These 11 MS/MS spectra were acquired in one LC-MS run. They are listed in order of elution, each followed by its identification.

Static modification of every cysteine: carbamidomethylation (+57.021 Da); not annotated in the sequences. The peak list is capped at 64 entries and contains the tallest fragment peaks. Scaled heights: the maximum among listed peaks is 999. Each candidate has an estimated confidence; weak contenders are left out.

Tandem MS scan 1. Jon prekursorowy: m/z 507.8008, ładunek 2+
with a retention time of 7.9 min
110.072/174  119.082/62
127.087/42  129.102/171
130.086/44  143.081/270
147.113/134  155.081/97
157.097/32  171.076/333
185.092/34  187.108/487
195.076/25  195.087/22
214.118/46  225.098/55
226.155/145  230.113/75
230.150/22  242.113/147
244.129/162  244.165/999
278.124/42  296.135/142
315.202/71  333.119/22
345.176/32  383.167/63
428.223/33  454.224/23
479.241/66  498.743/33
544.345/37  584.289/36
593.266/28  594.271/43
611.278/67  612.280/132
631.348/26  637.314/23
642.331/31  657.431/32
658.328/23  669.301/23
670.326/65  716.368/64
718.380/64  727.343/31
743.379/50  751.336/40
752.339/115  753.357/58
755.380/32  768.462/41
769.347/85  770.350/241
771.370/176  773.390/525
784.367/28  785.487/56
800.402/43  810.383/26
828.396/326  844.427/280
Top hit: TQQLTKPAK (prob. 85%); TQQLTKAPK (prob. 5%)
The order of two neighbouring residues is in doubt.
Mods: none
Formula: C44H79N13O14
Precursor mass error: +0.1 ppm
Order taken from the database: T1-Q2, T5-K6, P7-A8
Peak assignments under the best match:
mz,ion
129.102,y(1)-H2O+
147.113,y(1)+
230.113,b(2)+
315.202,y(3)+
785.487,y(7)+
130.086,y(1)-NH3+
768.462,y(7)-NH3+
544.345,y(5)+
657.431,y(6)+

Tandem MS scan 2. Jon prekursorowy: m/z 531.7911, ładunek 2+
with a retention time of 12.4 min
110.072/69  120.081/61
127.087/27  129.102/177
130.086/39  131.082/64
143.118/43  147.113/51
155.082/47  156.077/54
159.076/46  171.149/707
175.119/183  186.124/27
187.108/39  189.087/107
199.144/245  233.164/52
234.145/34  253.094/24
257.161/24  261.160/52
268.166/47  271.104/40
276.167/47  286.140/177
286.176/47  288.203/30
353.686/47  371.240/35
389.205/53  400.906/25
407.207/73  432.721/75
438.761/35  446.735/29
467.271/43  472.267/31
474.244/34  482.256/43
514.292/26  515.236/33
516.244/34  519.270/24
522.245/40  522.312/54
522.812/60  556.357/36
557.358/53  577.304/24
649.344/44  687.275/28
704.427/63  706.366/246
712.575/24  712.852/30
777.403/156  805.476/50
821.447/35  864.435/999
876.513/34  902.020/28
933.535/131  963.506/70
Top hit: VVSAGK[GG]MTR (prob. 99%)
Mods: a diglycine remnant of ubiquitin on K6
Formula: C43H79N15O14S
Precursor mass error: +2.3 ppm
Order taken from the database: none
Peak assignments:
mz,ion
864.435,y(7)+
171.149,a(2)+
706.366,y(5)+
199.144,b(2)+
175.119,y(1)+
777.403,y(6)+
432.721,y(7)++
407.207,y(3)+
963.506,y(8)+
131.082,int. SA-CO
389.205,y(6)++
353.686,y(5)++
286.176,b(3)+
276.167,y(2)+
268.166,b(3)-H2O+
159.076,int. SA
649.344,y(4)+
482.256,y(8)++
187.108,int. VS

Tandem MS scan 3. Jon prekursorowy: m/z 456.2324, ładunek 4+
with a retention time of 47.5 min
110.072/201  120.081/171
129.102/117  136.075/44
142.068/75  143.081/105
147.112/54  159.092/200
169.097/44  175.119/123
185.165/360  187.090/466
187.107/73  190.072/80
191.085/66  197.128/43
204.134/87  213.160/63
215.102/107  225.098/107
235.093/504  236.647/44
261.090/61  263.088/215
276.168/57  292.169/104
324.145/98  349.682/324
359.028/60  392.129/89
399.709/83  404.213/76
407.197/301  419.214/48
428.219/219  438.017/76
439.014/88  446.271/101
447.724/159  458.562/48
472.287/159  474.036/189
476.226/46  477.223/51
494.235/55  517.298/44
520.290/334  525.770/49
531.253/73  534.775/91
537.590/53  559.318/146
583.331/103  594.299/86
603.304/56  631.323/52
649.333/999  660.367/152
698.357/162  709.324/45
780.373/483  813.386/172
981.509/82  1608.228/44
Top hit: LVSMWHSPSHTSPVTR (prob. 99%)
Mods: none
Formula: C80H124N24O23S
Precursor mass error: +0.7 ppm
Order taken from the database: L1-V2, S3-W5, P8-H10, P13-V14
Peak assignments:
mz,ion
185.165,a(2)+
110.072,imm(H)
159.092,imm(W)
472.287,y(4)+
660.367,y(6)+
559.318,y(5)+
175.119,y(1)+
534.775,y(10)++
594.299,y(11)-H2O++
981.509,y(9)+
213.160,b(2)+
276.168,y(2)+
603.304,y(11)++
525.770,y(10)-H2O++
236.647,y(4)++
Likely also present: MMEIMTR (2+, m/z 456.21): b(2)+ 263.088, b(3)+ 392.129, y(4)+ 520.290, y(5)+ 649.333, y(6)+ 780.373

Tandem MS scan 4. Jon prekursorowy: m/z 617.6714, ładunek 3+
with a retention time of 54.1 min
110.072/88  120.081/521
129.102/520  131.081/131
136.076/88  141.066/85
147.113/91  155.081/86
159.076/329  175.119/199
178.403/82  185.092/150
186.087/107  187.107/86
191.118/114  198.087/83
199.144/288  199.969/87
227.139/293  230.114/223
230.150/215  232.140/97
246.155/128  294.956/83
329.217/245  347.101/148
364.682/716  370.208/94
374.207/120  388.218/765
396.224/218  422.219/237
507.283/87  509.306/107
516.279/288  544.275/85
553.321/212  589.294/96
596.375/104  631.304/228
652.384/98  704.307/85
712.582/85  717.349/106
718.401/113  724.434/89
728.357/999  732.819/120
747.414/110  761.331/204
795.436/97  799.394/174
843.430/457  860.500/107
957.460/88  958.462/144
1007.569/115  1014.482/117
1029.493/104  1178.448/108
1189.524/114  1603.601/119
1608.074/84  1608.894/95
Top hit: TKVPGIQLGSAAPDGAPSGK (prob. 99%)
Mods: none
Formula: C80H135N23O27
Precursor mass error: +1.4 ppm
Order taken from the database: T1-K2, P4-I6, S10-A11, G15-A16, P17-G19
Peak assignments:
mz,ion
728.357,y(8)+
388.218,y(4)+
364.682,y(8)++
129.102,y(1)-H2O+
516.279,y(6)+
329.217,b(3)+
631.304,y(7)+
230.114,int. SAA
396.224,int. PGIQ
230.150,b(2)+
553.321,b(12)-H2O++
799.394,y(9)+
1014.482,y(12)+
509.306,int. PGIQL
596.375,b(6)+
370.208,y(4)-H2O+
147.113,y(1)+
724.434,b(7)+
957.460,y(11)+
187.107,y(2)-NH3+

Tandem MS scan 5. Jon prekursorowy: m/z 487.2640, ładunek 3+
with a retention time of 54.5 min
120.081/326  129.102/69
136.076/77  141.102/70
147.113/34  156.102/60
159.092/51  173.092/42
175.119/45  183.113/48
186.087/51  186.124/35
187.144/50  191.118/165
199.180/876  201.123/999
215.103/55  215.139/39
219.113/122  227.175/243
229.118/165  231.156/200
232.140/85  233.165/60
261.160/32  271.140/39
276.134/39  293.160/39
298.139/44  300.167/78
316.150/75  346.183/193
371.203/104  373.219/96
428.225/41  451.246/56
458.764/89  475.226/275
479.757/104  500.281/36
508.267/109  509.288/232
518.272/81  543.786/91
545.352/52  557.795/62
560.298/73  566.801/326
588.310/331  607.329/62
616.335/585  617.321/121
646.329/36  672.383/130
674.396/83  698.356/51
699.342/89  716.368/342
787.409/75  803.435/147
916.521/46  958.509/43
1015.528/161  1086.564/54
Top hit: DIVDTLEEK[GG]RK (prob. 98%)
Mods: a diglycine remnant of ubiquitin on K9
Formula: C61H106N18O23
Precursor mass error: +1.6 ppm
Order taken from the database: D1-I2, K9-R10
Peak assignments:
mz,ion
201.123,a(2)+
616.335,y(9)++
566.801,y(8)++
509.288,y(7)++
229.118,b(2)+
803.435,y(5)+
458.764,y(6)++
674.396,y(4)+
316.150,int. VDT
129.102,y(1)-H2O+
557.795,y(8)-H2O++
607.329,y(9)-H2O++
545.352,y(3)+
916.521,y(6)+
298.139,int. VDT-H2O
500.281,y(7)-H2O++
147.113,y(1)+

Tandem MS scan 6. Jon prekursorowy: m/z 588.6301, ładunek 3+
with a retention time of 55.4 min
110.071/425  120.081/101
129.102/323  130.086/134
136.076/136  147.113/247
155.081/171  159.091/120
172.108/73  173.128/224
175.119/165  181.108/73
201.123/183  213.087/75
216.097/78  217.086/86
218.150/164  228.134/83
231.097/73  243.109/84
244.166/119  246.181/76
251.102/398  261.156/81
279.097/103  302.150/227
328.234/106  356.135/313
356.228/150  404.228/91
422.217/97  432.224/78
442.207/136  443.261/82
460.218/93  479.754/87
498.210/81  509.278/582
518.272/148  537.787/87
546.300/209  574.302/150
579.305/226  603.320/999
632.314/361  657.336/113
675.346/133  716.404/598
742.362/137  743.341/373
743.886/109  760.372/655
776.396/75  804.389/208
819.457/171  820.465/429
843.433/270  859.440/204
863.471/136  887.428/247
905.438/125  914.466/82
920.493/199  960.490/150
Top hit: K[GG]ISMTETVQNNWAK (prob. 99%)
Mods: a diglycine remnant of ubiquitin on K1
Formula: C75H122N22O25S
Precursor mass error: +0.7 ppm
Order taken from the database: K1-I2
Peak assignments:
mz,ion
760.372,y(6)+
743.341,y(6)-NH3+
632.314,y(5)+
129.102,y(1)-H2O+
887.428,b(7)-H2O+
147.113,y(1)+
804.389,b(6)+
859.440,y(7)+
201.123,y(2)-NH3+
218.150,y(2)+
960.490,y(8)+
574.302,b(4)+
356.228,b(2)+
518.272,y(4)+
130.086,y(1)-NH3+
675.346,b(5)+
905.438,b(7)+
159.091,imm(W)
657.336,b(5)-H2O+
328.234,a(2)+
404.228,y(3)+
443.261,b(3)+
776.396,a(6)+

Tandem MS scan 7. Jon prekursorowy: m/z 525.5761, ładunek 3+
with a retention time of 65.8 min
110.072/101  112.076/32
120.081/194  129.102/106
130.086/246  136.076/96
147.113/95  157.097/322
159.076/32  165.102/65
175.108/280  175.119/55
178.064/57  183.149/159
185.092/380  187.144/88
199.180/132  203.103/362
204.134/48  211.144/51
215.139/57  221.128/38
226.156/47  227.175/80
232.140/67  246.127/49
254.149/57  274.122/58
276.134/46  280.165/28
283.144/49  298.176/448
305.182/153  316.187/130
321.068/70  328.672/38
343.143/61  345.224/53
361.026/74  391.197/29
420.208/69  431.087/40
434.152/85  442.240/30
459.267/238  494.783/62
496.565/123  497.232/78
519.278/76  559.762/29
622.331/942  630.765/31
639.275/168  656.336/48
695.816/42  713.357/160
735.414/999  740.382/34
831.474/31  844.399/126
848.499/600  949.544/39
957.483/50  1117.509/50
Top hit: SPICCIMGHVDTGK (prob. 99%)
Mods: only the fixed ones
Formula: C64H107N19O21S3
Precursor mass error: +0.9 ppm
Order taken from the database: none
Peak assignments:
mz,ion
298.176,b(3)+
185.092,b(2)+
157.097,a(2)+
130.086,y(1)-NH3+
639.275,y(11)++
713.357,y(7)+
305.182,y(3)+
844.399,y(8)+
496.565,y(13)+++
129.102,y(1)-H2O+
110.072,imm(H)
147.113,y(1)+
434.152,int. ICC
519.278,y(5)+
420.208,y(4)+
957.483,y(9)+
1117.509,y(10)+
204.134,y(2)+
656.336,y(6)+
695.816,y(12)++
328.672,y(6)++
630.765,y(11)-NH3++
280.165,b(3)-H2O+
Likely also present: TTILYNLGR (2+, m/z 525.80): y(1)+ 175.119, b(2)+ 203.103, y(2)+ 232.140, b(3)+ 316.187, y(3)+ 345.224, y(4)+ 459.267, y(5)+ 622.331, y(6)+ 735.414, y(7)+ 848.499, y(8)+ 949.544

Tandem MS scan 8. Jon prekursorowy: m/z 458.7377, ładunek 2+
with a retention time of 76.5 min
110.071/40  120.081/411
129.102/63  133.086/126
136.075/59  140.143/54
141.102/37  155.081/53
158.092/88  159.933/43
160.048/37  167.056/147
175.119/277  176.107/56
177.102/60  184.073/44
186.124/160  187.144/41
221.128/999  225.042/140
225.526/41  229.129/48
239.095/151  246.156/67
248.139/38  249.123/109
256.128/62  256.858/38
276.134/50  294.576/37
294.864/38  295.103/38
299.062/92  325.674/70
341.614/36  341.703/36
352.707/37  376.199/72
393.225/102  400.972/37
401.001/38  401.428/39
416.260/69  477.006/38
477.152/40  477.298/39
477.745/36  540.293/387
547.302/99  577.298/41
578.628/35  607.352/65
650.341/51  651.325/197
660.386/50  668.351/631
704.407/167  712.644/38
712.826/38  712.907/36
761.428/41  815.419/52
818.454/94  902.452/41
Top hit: TFQFFAR (prob. 99%)
Mods: none
Formula: C45H61N11O10
Precursor mass error: +0.6 ppm
Order taken from the database: none
Peak assignments:
mz,ion
221.128,a(2)+
668.351,y(5)+
120.081,imm(F)
540.293,y(4)+
175.119,y(1)+
651.325,y(5)-NH3+
249.123,b(2)+
393.225,y(3)+
158.092,y(1)-NH3+
376.199,y(3)-NH3+
246.156,y(2)+
815.419,y(6)+
276.134,int. FQ
229.129,y(2)-NH3+
248.139,int. FQ-CO

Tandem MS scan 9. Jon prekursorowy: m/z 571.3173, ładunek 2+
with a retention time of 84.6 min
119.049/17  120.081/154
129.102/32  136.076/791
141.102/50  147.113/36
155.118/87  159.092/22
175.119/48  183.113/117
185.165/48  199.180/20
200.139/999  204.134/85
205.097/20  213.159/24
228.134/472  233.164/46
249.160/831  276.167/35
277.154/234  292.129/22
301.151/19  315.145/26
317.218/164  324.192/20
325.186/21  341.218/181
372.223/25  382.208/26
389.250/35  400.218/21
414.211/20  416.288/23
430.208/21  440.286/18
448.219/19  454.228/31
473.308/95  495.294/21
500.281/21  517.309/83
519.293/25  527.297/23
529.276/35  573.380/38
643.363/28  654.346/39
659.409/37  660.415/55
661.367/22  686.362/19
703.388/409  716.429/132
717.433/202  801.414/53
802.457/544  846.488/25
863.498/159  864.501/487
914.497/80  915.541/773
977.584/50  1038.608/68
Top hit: NILFSIGSYK (prob. 98%)
Mods: none
Formula: C54H84N12O15
Precursor mass error: +1.9 ppm
Order taken from the database: N1-I2, S5-I6, G7-Y9
Peak assignments:
mz,ion
200.139,a(2)+
136.076,imm(Y)
228.134,b(2)+
341.218,b(3)+
120.081,imm(F)
914.497,y(8)+
801.414,y(7)+
654.346,y(6)+
147.113,y(1)+
129.102,y(1)-H2O+
454.228,y(4)+
324.192,b(3)-NH3+
Likely also present: YLFGSVGVLGK (2+, m/z 570.33): y(2)+ 204.134, b(2)+ 277.154, y(3)+ 317.218, y(4)+ 416.288, y(5)+ 473.308, y(7)+ 659.409, y(8)+ 716.429, y(9)+ 863.498

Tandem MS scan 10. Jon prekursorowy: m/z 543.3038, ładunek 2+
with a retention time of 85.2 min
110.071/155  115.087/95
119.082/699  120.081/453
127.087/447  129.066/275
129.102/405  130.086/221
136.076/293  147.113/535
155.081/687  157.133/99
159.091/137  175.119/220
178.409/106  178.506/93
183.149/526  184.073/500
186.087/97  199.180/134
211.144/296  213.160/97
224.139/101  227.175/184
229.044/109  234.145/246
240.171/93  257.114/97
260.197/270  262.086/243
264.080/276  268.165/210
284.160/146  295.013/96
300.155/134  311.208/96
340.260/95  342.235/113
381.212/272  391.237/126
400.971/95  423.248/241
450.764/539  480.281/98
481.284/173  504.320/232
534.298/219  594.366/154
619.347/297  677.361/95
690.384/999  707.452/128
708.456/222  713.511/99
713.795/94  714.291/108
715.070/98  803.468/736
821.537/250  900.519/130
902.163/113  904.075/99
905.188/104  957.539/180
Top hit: GAGPLADLMLK (prob. 99%)
Mods: none
Formula: C48H84N12O14S
Precursor mass error: -1.9 ppm
Order taken from the database: G1-A2
Peak assignments:
mz,ion
690.384,y(6)+
803.468,y(7)+
450.764,y(8)++
147.113,y(1)+
129.102,y(1)-H2O+
619.347,y(5)+
129.066,b(2)+
260.197,y(2)+
504.320,y(4)+
130.086,y(1)-NH3+
534.298,p-H2O++
268.165,int. GPL
957.539,y(9)+
300.155,int. LAD
900.519,y(8)+
391.237,y(3)+
186.087,b(3)+
677.361,b(8)-H2O+

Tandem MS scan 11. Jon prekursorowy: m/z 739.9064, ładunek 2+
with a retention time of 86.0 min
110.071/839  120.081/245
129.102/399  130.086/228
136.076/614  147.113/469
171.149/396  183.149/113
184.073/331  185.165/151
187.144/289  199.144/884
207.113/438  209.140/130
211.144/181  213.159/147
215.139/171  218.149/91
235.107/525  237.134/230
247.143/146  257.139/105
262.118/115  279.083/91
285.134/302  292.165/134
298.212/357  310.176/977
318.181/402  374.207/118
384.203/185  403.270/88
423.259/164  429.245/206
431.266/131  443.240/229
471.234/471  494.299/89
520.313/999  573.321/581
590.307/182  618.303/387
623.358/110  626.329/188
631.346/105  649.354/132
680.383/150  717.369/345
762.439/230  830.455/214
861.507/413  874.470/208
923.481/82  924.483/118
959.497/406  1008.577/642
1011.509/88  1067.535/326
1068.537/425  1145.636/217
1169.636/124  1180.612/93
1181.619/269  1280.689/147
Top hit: SFVHFVLEPLYK (prob. 99%)
Mods: none
Formula: C74H107N15O17
Precursor mass error: +0.9 ppm
Order taken from the database: S1-F2
Peak assignments:
mz,ion
520.313,y(4)+
310.176,y(2)+
110.071,imm(H)
1008.577,y(8)+
136.076,imm(Y)
573.321,y(9)++
235.107,b(2)+
471.234,b(4)+
147.113,y(1)+
207.113,a(2)+
861.507,y(7)+
959.497,b(8)+
129.102,y(1)-H2O+
618.303,b(5)+
717.369,b(6)+
285.134,int. HF
120.081,imm(F)
237.134,int. VH
762.439,y(6)+
443.240,a(4)+
130.086,y(1)-NH3+
1145.636,y(9)+
830.455,b(7)+
384.203,int. FVH
590.307,a(5)+
211.144,int. PL
423.259,y(3)+
185.165,int. VL-CO
213.159,int. VL
247.143,int. FV
292.165,y(2)-H2O+
649.354,y(5)+
209.140,int. VH-CO
1169.636,b(10)+
374.207,int. PLY
183.149,int. PL-CO
257.139,int. HF-CO
631.346,y(5)-H2O+

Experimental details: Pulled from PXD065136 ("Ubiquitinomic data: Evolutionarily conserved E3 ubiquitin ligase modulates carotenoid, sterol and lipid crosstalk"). In terms of species, the sample is from Phaffia rhodozyma. Proteins were extracted from 12 h cultures in urea buffer, alkylated with iodoacetamide, digested with trypsin and desalted on C18. K-ε-GG peptides were enriched by antibody. Analysis used nanoLC C18 on a Q Exactive HF-X in positive mode, DDA top20 with HCD. The proteins underwent trypsin digestion. MS/MS on Q Exactive HF-X, fragmentation by HCD.